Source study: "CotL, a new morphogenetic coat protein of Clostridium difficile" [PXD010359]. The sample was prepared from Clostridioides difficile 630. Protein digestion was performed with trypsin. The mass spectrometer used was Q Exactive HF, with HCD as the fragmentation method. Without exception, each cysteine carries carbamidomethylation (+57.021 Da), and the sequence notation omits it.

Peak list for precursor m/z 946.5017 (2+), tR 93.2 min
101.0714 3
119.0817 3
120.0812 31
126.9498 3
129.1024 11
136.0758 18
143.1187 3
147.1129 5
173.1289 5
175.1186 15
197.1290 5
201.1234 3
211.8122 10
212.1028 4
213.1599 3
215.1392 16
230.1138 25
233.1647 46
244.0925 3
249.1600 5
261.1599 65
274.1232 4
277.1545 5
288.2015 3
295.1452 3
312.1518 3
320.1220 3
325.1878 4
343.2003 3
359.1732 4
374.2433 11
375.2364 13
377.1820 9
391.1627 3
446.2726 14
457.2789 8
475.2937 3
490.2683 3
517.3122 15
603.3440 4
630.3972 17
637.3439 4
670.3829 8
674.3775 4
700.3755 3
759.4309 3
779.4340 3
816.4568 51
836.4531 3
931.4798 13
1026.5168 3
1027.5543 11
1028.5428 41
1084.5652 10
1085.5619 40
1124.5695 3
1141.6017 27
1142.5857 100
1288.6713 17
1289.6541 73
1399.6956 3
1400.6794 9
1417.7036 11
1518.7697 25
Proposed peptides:
1. FLITQFGGPN[Deamidated]GELAASLR, 0.99
Chemical formula: C86H134N22O26
Calculated monoisotopic mass: 1890.9840 Da
Error: +2.6 ppm
Matched intensity: 80%
Backbone bonds with an ion: 16 of 17
From protein: Spore coat protein, manganese catalase (cotD, Q181Y5)
Protein positions: 24-41
Peaks accounted for: y1 = 175.1186 | y2 = 288.2015 | y3 = 375.2364 | y4 = 446.2726 | y5 = 517.3122 | y6 = 630.3972 | y7 = 759.4309 | y8 = 816.4568 | y9 = 931.4798 | y10 = 1028.5428 | y11 = 1085.5619 | y12 = 1142.5857 | y13 = 1289.6541 | y14 = 1417.7036 | y15 = 1518.7697 | b2 = 261.1599 | b3 = 374.2433 | b4 = 475.2937 | b5 = 603.3440 | y12-H2O = 1124.5695 | y14-H2O = 1399.6956 | y14-NH3 = 1400.6794 | b4-H2O = 457.2789 | a2 = 233.1647 | internal-SL-CO = 173.1289 | internal-IT-H2O = 197.1290 | internal-SL = 201.1234 | internal-GGP = 212.1028 | internal-IT = 215.1392 | internal-TQ = 230.1138 | internal-ITQ-H2O = 325.1878 | internal-ITQ = 343.2003 | internal-FGGP = 359.1732 | internal-TQF = 377.1820 | internal-ITQF = 490.2683 | imm Q = 101.0714 | imm F = 120.0812